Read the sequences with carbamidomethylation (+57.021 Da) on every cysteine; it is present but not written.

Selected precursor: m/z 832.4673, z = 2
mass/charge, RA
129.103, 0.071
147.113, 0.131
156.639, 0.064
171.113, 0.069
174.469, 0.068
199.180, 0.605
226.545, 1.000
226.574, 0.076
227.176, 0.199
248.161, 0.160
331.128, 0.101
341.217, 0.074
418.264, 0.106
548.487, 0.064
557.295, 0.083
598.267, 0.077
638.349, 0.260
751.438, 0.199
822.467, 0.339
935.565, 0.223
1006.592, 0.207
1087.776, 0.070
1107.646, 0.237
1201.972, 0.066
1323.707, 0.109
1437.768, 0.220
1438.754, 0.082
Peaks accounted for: y1 147.113 | y2 248.161 | y4 418.264 | y6 638.349 | y7 751.438 | y8 822.467 | y9 935.565 | y10 1006.592 | y11 1107.646 | y13 1323.707 | y14 1437.768 | b2 227.176 | b3 341.217 | b5 557.295 | y1-H2O 129.103 | a2 199.180 | int(LG) 171.113 | int(NDT) 331.128
Likeliest peptide: LINDTTAIALGYGITK (confidence 99%)
PTMs: none
Formula: C75H126N18O24
Matched intensity: 68%
Cleavages seen: 11 of 15
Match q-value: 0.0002
Observed mass: 1662.920 Da

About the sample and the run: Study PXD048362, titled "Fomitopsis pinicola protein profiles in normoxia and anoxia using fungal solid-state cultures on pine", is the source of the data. The sample originates from Fomitopsis pinicola. Proteins run briefly into SDS-PAGE, excised as a single band, trypsin digested; peptides analysed by LC-MS/MS on an Orbitrap (Q-Exactive HF / Exploris 480). For digestion, trypsin was used. The instrument was Orbitrap Exploris 480.